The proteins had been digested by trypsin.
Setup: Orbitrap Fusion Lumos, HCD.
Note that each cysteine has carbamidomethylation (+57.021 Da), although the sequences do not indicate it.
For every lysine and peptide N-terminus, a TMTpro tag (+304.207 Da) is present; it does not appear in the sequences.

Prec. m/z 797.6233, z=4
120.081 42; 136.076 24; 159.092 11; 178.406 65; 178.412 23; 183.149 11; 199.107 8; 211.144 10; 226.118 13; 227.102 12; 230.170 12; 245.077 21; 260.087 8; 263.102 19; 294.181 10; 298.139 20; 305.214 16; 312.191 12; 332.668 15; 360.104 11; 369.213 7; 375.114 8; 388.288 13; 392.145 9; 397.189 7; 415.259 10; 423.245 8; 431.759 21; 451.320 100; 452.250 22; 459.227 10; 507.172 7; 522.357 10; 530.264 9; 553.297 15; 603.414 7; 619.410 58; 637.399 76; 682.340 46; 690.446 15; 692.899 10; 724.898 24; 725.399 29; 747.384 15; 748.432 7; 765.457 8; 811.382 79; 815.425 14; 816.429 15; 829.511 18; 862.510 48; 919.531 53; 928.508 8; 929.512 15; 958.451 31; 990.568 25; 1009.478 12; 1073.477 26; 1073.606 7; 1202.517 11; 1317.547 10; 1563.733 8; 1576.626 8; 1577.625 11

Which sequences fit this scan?
M(+15.99)TEEFDEDSGDYPLTM(+15.99)AGPQWK
Match confidence: 99%

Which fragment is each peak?
* 120.081 = imm. F
* 136.076 = imm. Y
* 159.092 = imm. W
* 183.149 = internal PL-CO
* 211.144 = internal PL
* 226.118 = internal PQ
* 245.077 = internal DE
* 260.087 = internal DSG
* 263.102 = internal FD
* 294.181 = internal PLT-H2O
* 305.214 = intact tag
* 312.191 = internal PLT
* 360.104 = internal DED
* 375.114 = internal DSGD
* 392.145 = internal EFD
* 423.245 = y4-NH3²⁺
* 431.759 = y4²⁺
* 451.320 = y1
* 452.250 = b1
* 459.227 = internal PLTM(+15.99)
* 507.172 = internal FDED
* 530.264 = internal PLTM(+15.99)A
* 553.297 = b2
* 637.399 = y2
* 682.340 = b3
* 692.899 = y10-CH4SO²⁺
* 724.898 = y10²⁺
* 725.399 = y10²⁺ iso1
* 747.384 = b4-CH4SO
* 748.432 = y3-NH3
* 765.457 = y3
* 811.382 = b4
* 862.510 = y4
* 919.531 = y5
* 958.451 = b5
* 990.568 = y6
* 1009.478 = b6-CH4SO
* 1073.477 = b6
* 1073.606 = y7-CH4SO
* 1202.517 = b7
* 1317.547 = b8
* 1576.626 = b11
* 1577.625 = b11 iso1

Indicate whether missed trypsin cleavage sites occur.
No, none.

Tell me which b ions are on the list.
b1, b2, b3, b4, b5, b6, b7, b8 and b11.